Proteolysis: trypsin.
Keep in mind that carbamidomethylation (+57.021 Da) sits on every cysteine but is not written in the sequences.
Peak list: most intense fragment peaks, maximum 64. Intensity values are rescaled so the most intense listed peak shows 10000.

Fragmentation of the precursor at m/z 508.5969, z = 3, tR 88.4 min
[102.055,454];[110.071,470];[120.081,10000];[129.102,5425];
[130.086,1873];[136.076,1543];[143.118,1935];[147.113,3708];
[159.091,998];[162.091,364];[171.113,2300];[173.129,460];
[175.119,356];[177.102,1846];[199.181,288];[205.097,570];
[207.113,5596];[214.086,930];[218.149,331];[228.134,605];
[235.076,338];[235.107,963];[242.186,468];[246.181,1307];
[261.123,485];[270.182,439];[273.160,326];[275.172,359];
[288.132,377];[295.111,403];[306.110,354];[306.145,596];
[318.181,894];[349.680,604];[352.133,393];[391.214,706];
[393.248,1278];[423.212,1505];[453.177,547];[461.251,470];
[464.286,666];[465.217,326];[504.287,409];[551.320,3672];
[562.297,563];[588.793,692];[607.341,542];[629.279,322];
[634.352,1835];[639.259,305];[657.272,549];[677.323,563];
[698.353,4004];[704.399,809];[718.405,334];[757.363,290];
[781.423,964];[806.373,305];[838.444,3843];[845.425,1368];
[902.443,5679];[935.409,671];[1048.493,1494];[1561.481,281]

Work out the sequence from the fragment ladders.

A neutral mass of 1522.769 Da follows from the precursor at m/z 508.5969 with charge 3+.

From a start of water plus a proton (19.018), the y ions read from the C-terminal end:
y1 147.113: +128.095 = K
y2 275.172: +128.059 = Q
y3 461.251: +186.079 = W
y4 562.297: +101.046 = T
y5 677.323: +115.026 = D
y6 806.373: +129.050 = E
y7 935.409: +129.036 = E
y8 1048.493: +113.084 = L/I
How far from the last y ion to MH+? 475.28 = a stretch that the mass alone does not identify

Reading the b ions from the N-terminus, with a proton (1.007) as the start:
b2 235.107: +234.100 = a gap that could be A + Y, or F + S, or H + P
b ion 718.405: +483.298 = a stretch that the mass alone does not identify

Joining the ladders at b 235.107 and y 1048.493: 241.18 = a gap that could be K + L/I

The steps fix <234.100><241.18>LEEDTWQK, where a mass stands for residues that they leave open. L stands for leucine or isoleucine, which have the same mass.

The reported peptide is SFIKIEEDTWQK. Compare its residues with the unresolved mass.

234.100 Da is SF, whose residues add up to 234.100.
241.18 Da is IK, whose residues add up to 241.179.
The whole peptide comes to 1522.767 Da, against 1522.769 measured.

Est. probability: 99%
Annotation:
  147.113 y1
  275.172 y2
  461.251 y3
  562.297 y4
  677.323 y5
  806.373 y6
  935.409 y7
  1048.493 y8
  588.793 y9++
  235.107 b2
  718.405 b6
  129.102 y1-H2O
  130.086 y1-NH3
  207.113 a2
  102.055 E immonium
  120.081 F immonium
  159.091 W immonium